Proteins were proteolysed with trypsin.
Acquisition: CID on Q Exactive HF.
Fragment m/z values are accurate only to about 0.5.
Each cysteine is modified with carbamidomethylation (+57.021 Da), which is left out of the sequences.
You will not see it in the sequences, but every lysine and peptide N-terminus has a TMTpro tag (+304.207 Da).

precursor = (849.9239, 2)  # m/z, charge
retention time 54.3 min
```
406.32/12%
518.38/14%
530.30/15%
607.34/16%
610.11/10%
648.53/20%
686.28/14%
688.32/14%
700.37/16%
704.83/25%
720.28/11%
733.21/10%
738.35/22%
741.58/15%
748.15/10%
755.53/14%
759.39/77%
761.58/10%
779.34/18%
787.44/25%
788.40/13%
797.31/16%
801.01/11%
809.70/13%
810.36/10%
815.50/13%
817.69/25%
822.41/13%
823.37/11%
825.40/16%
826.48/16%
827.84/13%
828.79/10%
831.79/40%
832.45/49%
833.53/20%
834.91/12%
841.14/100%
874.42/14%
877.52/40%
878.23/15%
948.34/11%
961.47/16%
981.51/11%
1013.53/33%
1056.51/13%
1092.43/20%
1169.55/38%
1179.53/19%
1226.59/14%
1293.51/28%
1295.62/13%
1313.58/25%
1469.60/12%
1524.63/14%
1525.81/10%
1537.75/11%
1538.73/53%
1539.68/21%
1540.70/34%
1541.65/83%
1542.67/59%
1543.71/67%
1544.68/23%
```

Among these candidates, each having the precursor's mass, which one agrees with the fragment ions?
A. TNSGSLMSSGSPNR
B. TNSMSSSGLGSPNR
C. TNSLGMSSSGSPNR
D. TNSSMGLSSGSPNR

Candidate B. Series b and y, matched ions: 13 for A, 17 for B, 11 for C and 13 for D.

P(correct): 99%
Annotation: [(406.32, "b(1)"), (530.30, "y(5)"), (607.34, "b(3)"), (700.37, "y(7)"), (720.28, "b(4)-H2O"), (738.35, "b(4)"), (787.44, "y(8)"), (788.40, "y(8) isotope"), (797.31, "a(5)"), (825.40, "b(5)"), (841.14, "p-H2O++"), (874.42, "y(9)"), (961.47, "y(10)"), (981.51, "b(7)-H2O"), (1056.51, "b(8)"), (1092.43, "y(11)"), (1169.55, "b(9)"), (1179.53, "y(12)"), (1226.59, "b(10)"), (1293.51, "y(13)"), (1295.62, "b(11)-H2O"), (1313.58, "b(11)"), (1524.63, "b(13)"), (1525.81, "b(13) isotope")]